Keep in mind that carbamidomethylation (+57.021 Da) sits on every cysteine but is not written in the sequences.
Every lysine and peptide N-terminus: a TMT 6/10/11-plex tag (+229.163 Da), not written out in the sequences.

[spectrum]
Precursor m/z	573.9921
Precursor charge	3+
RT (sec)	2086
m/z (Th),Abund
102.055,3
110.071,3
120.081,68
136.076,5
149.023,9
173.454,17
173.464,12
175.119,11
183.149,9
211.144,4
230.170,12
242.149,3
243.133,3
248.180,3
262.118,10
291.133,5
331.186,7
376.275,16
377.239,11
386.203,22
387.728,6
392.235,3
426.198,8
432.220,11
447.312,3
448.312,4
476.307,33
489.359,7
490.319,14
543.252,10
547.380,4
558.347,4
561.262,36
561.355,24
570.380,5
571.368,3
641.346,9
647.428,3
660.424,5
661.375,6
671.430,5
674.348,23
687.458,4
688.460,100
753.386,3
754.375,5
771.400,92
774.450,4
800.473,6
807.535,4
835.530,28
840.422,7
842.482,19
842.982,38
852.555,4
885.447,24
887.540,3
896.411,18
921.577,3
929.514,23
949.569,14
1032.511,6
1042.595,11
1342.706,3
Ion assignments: y1 at 175.119 | y3 at 432.220 | y4 at 561.262 | y5 at 674.348 | y6 at 771.400 | y6++ at 386.203 | y7 at 885.447 | y8 at 1032.511 | b1 at 377.239 | b2 at 476.307 | b4 at 688.460 | b5 at 835.530 | b6 at 949.569 | y4-H2O at 543.252 | y6-H2O at 753.386 | y6-NH3 at 754.375 | a2 at 448.312 | a3 at 547.380 | a5 at 807.535 | a6 at 921.577 | internal PL-CO at 183.149 | internal PL at 211.144 | internal LE at 243.133 | internal FN at 262.118 | imm E at 102.055 | imm F at 120.081 | tag ion at 230.170
Best match: FVVLFNPLEQER (near certain, 99%)
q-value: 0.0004; Protein: Alpha-mannosidase 2x (MAN2A2, P49641); Organism: Homo sapiens; Neutral mass: 1718.954 Da; Order not shown by the fragments: V3-L4, Q10-E11

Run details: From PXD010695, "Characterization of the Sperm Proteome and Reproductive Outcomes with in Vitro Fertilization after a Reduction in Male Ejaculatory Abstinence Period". Taxonomy: Homo sapiens. The sample: material: sperm from semen; clinical group: normal. Digested with trypsin. These are HCD spectra acquired on Orbitrap Fusion.